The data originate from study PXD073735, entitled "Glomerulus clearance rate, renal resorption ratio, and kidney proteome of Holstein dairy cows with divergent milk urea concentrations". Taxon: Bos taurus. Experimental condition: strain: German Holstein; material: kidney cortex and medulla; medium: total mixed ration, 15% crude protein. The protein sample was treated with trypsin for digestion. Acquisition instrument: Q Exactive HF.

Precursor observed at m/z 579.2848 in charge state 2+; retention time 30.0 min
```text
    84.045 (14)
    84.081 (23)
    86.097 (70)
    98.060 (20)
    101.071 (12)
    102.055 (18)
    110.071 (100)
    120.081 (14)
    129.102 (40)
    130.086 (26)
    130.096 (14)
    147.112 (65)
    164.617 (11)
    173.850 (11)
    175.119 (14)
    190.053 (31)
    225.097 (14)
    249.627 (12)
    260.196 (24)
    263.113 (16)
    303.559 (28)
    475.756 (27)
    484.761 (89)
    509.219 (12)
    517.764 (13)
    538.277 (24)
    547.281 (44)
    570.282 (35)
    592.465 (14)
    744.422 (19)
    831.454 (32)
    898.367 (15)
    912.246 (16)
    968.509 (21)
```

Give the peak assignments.
147.112: y1 +K; 260.196: y2 +I; 744.422: y6; 831.454: y7 +S; 968.509: y8 +H; 484.761: y8(2+); 190.053: b1 +[Acetyl]-M[Oxidation]; 898.367: b7; 129.102: y1-H2O; 130.086: y1-NH3; 475.756: y8-H2O(2+); 263.113: b2-CH4SO; 509.219: b4-H2O; 547.281: p-CH4SO(2+); 570.282: p-H2O(2+); 225.097: int(HS); 84.045: E-H2O immonium; 84.081: K-NH3 immonium; 86.097: L/I immonium; 101.071: Q immonium; 102.055: E immonium; 110.071: H immonium

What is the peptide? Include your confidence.
[Acetyl]-M[Oxidation]HSLNQEIK
Certainty: almost certain

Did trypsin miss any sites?
No missed sites.